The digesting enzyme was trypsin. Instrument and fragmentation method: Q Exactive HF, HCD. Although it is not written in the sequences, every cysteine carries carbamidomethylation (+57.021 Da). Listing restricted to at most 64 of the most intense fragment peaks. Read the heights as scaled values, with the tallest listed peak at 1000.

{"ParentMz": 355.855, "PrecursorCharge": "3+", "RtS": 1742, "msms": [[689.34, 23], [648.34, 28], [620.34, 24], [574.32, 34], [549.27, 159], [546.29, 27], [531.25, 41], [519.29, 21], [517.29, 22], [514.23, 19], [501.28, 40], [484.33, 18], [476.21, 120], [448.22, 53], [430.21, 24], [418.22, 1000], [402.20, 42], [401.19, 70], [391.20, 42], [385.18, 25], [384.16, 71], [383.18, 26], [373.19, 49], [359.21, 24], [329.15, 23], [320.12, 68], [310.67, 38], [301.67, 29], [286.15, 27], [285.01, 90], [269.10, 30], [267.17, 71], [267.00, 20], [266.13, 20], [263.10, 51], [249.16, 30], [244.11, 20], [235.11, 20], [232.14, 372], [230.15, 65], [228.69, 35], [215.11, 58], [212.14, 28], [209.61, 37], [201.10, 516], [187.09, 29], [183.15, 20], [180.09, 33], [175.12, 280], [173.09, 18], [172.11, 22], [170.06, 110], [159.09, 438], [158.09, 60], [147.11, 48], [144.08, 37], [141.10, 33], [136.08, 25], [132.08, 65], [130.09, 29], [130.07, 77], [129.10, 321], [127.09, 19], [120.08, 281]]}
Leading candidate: TKFN[+0.9840]GVWGR
Match probability: 0.98
Elemental formula: C49H72N14O13 | Theoretical neutral mass: 1064.5403 Da | Cleavages seen: 7 of 8 | Stretches of unproven order: T1-K2
Interpreted peaks: 120.08 is imm F; 158.09 is y1-NH3; 159.09 is imm W; 175.12 is y1; 201.10 is y3-NH3^2; 209.61 is y3^2; 212.14 is b2-H2O; 215.11 is y2-NH3; 230.15 is b2; 232.14 is y2; 235.11 is internal FN[+0.9840]-CO; 244.11 is internal WG; 263.10 is internal FN[+0.9840]; 266.13 is b5-H2O^2; 286.15 is internal VW; 320.12 is internal FN[+0.9840]G; 359.21 is b3-H2O; 391.20 is internal KFN[+0.9840]; 401.19 is y3-NH3; 418.22 is y3; 448.22 is internal KFN[+0.9840]G; 517.29 is y4; 531.25 is b5-H2O; 549.27 is b5; 574.32 is y5; 620.34 is a6; 648.34 is b6; 689.34 is y6